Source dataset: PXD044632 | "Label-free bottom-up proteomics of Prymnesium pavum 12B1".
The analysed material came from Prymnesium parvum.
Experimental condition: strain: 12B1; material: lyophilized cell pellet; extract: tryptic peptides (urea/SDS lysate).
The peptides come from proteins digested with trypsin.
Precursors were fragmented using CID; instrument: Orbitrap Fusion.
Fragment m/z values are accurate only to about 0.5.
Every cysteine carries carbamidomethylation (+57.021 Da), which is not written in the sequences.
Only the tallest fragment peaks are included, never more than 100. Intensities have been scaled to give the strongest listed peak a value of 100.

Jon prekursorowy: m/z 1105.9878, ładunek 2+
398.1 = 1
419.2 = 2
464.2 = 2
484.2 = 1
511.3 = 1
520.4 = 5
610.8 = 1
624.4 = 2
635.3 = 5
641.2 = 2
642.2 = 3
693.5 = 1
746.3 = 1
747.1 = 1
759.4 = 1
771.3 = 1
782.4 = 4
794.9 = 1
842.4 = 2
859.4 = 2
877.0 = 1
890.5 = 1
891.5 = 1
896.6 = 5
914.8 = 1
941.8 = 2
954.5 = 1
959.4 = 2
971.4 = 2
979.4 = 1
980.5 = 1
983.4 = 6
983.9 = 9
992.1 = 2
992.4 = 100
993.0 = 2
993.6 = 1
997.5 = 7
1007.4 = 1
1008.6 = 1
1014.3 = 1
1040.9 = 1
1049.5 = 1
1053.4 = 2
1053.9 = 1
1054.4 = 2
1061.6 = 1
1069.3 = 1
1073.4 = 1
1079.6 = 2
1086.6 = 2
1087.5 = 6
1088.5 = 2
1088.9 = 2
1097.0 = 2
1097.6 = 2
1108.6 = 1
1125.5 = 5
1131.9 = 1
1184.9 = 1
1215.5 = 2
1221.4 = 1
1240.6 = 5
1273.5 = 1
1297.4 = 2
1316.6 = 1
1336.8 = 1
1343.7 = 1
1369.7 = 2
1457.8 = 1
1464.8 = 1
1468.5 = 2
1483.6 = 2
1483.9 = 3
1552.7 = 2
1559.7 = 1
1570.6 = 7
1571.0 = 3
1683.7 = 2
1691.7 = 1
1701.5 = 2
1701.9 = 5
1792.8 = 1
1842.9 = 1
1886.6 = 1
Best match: INPGQMSNEDQTNFDTLMR
Certainty: 0.99
Next best: nothing close
Modified residues: none | Molecular formula: C90H143N27O34S2 | Bonds covered: 13 of 18 | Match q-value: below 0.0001 | From protein: DUF6815 domain-containing protein (AB1Y20_023403, A0AB34JDR4) | Location: 571-589 | Neutral mass: 2209.961 Da | Residues whose order the peaks leave open: I1-N2, P3-Q5, L17-R19
Identified fragments:
y17++	992.4
y8	997.5
y13	1570.6
y17-H2O++	983.4
y14	1701.9
y4	520.4
y5	635.3
y10	1240.6
y9	1125.5
y7	896.6
y6	782.4
y12	1483.9
p-H2O++	1097.0
b6-NH3	624.4
b8	842.4
b9	971.4
y11	1369.7
b10	1086.6
y13-H2O	1552.7
y3	419.2